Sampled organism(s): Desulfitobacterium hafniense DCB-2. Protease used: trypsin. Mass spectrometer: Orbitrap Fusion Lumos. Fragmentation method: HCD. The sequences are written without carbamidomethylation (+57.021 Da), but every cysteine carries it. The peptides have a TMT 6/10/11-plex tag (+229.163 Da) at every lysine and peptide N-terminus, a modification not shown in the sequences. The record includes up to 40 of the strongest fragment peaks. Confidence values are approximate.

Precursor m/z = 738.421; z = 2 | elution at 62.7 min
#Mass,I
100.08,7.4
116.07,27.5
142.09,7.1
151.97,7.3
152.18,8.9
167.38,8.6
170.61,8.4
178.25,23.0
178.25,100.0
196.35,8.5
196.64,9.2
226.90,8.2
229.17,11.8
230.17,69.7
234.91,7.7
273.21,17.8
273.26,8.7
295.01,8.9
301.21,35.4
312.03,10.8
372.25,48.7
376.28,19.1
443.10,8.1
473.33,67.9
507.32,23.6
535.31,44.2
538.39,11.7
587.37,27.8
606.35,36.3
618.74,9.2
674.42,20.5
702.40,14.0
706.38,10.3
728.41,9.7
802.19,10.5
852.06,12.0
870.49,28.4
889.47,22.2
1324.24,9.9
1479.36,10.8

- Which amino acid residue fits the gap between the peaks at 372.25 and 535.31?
  The spacing of 163.06 matches tyrosine (Y), whose residue mass is 163.06.

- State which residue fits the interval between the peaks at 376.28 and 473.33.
  The distance between the peaks is 97.05, which fits the residue mass of proline (P), 97.05.

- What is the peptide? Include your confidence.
  AAYAPADNPK
Confidence in the match: very strong, 99%

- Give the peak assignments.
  {"intact tag": 230.17, "a1": 273.21, "b1": 301.21, "b2": 372.25, "y1": 376.28, "y2": 473.33, "a3": 507.32, "b3": 535.31, "y3": 587.37, "b4": 606.35, "y4": 702.40, "y6": 870.49, "b7": 889.47}

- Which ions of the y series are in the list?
  y1, y2, y3, y4 and y6.

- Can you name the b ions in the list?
  b1, b2, b3, b4 and b7.